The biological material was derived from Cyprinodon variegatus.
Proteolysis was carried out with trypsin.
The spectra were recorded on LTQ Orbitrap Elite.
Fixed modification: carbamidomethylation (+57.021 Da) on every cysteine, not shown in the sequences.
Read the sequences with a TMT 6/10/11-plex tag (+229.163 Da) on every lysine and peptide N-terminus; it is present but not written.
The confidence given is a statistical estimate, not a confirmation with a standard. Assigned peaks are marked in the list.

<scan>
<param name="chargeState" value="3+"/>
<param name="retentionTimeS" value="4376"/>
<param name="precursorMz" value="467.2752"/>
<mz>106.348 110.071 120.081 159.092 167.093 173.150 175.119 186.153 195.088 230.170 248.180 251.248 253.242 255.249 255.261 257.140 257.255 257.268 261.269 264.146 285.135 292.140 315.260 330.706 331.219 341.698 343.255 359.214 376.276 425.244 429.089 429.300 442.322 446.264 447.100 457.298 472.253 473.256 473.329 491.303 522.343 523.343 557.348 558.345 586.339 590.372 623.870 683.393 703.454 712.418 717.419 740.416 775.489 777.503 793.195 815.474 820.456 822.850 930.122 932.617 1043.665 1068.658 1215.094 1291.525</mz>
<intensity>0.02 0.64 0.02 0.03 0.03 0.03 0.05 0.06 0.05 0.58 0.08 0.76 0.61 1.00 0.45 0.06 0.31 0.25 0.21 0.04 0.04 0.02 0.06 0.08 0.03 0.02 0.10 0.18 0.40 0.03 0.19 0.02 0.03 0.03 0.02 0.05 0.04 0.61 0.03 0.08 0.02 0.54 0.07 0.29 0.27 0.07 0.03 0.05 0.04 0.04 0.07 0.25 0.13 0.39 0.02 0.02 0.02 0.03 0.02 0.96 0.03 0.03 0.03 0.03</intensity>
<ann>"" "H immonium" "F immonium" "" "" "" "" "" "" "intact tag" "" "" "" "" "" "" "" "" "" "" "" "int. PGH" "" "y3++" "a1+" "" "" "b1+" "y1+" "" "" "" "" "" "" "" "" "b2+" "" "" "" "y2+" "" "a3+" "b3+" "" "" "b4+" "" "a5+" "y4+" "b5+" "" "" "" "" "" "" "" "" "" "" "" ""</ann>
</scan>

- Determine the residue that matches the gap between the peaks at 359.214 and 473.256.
  Observed difference: 114.042. Matching residue: asparagine (N). Residue mass: 114.043.

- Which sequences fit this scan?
  ENLPGHFK - secure, 99%

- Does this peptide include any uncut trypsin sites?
  No, none.